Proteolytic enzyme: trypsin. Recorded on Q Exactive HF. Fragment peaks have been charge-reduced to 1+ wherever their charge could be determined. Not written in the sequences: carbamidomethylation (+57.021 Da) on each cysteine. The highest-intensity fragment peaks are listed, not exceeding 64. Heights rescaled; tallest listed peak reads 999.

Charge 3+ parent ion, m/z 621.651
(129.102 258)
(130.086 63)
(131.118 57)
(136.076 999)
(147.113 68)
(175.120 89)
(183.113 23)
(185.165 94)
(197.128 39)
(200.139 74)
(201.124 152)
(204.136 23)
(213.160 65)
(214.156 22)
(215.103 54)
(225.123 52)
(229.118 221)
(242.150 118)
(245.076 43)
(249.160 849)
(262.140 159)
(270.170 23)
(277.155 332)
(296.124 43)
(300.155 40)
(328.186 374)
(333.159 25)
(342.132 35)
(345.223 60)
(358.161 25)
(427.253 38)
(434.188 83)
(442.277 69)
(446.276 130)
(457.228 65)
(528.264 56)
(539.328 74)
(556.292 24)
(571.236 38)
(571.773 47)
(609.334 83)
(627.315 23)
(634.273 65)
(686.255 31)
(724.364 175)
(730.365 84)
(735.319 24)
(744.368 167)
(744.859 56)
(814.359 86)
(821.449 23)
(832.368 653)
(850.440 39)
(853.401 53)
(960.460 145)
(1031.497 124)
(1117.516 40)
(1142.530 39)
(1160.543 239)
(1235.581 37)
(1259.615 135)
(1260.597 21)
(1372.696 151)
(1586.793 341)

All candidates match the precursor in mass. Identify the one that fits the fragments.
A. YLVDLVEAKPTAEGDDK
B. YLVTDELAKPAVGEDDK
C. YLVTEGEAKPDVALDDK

Option A: YLVDLVEAKPTAEGDDK.

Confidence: confident, 99%
Fragment ions: y1-H2O 129.10 | y1-NH3 130.09 | Imm-Y 136.08 | y1 147.11 | internal LV-CO 185.17 | internal AK 200.14 | internal DL-CO 201.12 | internal LV 213.16 | internal VD 215.10 | internal DL 229.12 | a2 249.16 | y2 262.14 | b2 277.16 | internal VEA 300.16 | internal LVD 328.19 | internal VDLV 427.25 | y4 434.19 | internal DLVE 457.23 | internal PTAEGD 571.24 | y11-H2O++ 571.77 | y6 634.27 | y7 735.32 | y14++ 744.37 | y8-H2O 814.36 | y8 832.37 | y16++ 850.44 | y9 960.46 | y10 1031.50 | y11-H2O 1142.53 | y11 1160.54 | y12 1259.62 | y13 1372.70 | y15 1586.79